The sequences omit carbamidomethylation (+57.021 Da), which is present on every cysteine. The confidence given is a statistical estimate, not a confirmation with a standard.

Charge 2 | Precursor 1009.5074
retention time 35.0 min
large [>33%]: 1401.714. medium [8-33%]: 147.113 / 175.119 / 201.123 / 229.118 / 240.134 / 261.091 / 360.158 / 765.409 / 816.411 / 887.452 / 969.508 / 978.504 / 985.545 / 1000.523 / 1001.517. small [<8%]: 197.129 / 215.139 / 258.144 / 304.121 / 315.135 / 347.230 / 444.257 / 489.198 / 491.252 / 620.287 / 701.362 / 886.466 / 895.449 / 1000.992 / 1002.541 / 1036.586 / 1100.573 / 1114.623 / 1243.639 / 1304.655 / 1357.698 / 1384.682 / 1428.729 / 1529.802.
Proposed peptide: DIMEKPGFDVNAEILNGR 99%
PTMs: none
Elemental formula: C87H140N24O29S
Theoretical neutral mass: 2016.9939 Da
Intensity explained: 61%
Cleavages seen: 9 of 17
Neutral mass: 2017.000 Da
Residues whose order the peaks leave open: D1-I2, G7-F8, N11-G17
Fragment ions: 1401.714 -> y13, 229.118 -> b2, 240.134 -> int EK-H2O, 261.091 -> int ME, 201.123 -> a2, 360.158 -> b3, 985.545 -> y9, 765.409 -> y14^2+, 175.119 -> y1, 701.362 -> y13^2+, 1304.655 -> y12, 489.198 -> b4, 1100.573 -> y10, 1000.992 -> precursor-NH3^2+, 1529.802 -> y14, 258.144 -> int EK, 1384.682 -> y13-NH3, 895.449 -> y16^2+, 886.466 -> y8

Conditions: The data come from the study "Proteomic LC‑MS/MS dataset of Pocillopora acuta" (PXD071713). In terms of species, the sample is from Pocillopora acuta. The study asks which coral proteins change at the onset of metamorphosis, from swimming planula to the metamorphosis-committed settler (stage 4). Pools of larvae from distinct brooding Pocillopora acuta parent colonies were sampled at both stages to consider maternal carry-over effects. Sample details: material: whole larvae (pool of 10); time: planula larva. The proteins were cleaved with trypsin. Acquired on Q Exactive HF with HCD.